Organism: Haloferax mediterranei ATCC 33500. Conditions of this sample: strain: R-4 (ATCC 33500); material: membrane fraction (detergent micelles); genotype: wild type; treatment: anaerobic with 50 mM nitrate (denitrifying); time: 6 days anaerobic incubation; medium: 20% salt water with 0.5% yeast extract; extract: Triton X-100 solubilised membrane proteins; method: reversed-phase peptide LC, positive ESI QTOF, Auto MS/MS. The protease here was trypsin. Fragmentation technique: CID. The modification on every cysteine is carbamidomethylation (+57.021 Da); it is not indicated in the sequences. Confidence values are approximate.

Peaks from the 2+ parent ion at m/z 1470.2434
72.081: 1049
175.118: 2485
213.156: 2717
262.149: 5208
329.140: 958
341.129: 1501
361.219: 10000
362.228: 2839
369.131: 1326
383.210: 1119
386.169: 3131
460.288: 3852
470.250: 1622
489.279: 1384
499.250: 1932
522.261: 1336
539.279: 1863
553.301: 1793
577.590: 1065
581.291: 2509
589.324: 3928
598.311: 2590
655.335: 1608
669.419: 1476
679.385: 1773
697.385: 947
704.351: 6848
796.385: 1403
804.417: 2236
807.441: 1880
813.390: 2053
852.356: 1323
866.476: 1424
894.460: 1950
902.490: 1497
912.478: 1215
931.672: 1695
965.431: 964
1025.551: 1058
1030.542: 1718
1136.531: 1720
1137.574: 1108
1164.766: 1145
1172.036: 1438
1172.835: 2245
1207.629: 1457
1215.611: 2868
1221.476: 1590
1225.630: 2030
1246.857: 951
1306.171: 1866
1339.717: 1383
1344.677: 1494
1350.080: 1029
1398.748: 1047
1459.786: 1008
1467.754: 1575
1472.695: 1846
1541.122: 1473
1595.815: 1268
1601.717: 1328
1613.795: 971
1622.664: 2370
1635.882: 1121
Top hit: DNVGIVGGTVLEALEQEGQQVVDEVVSR - confident
Mods: none; Monoisotopic mass: 2938.4884 Da; Error: -5.5 ppm; Share of listed intensity explained: 61%; Backbone bonds with an ion: 20 of 27; From protein: Universal stress protein (usp1, I3R429); Taxon: Haloferax mediterranei; Neutral mass: 2938.472 Da
Peak annotations:
72.081: 1049 <imm(V)>
175.118: 2485 <y1+>
213.156: 2717 <IV internal>
262.149: 5208 <y2+>
329.140: 958 <b3+>
341.129: 1501 <none>
361.219: 10000 <y3+>
362.228: 2839 <none>
369.131: 1326 <b4-NH3+>
383.210: 1119 <none>
386.169: 3131 <b4+>
460.288: 3852 <y4+>
470.250: 1622 <none>
489.279: 1384 <none>
499.250: 1932 <b5+>
522.261: 1336 <none>
539.279: 1863 <none>
553.301: 1793 <none>
577.590: 1065 <none>
581.291: 2509 <b6-NH3+>
589.324: 3928 <y5+>
598.311: 2590 <b6+>
655.335: 1608 <b7+>
669.419: 1476 <none>
679.385: 1773 <none>
697.385: 947 <none>
704.351: 6848 <y6+>
796.385: 1403 <b9-NH3+>
804.417: 2236 <none>
807.441: 1880 <none>
813.390: 2053 <b9+>
852.356: 1323 <none>
866.476: 1424 <none>
894.460: 1950 <b10-H2O+>
902.490: 1497 <y8+>
912.478: 1215 <b10+>
931.672: 1695 <none>
965.431: 964 <none>
1025.551: 1058 <b11+>
1030.542: 1718 <y9+>
1136.531: 1720 <none>
1137.574: 1108 <b12-NH3+>
1164.766: 1145 <none>
1172.036: 1438 <none>
1172.835: 2245 <none>
1207.629: 1457 <b13-H2O+>
1215.611: 2868 <y11+>
1221.476: 1590 <none>
1225.630: 2030 <b13+>
1246.857: 951 <none>
1306.171: 1866 <y25++>
1339.717: 1383 <none>
1344.677: 1494 <y12+>
1350.080: 1029 <none>
1398.748: 1047 <none>
1459.786: 1008 <none>
1467.754: 1575 <b15+>
1472.695: 1846 <y13+>
1541.122: 1473 <none>
1595.815: 1268 <b16+>
1601.717: 1328 <none>
1613.795: 971 <none>
1622.664: 2370 <none>
1635.882: 1121 <none>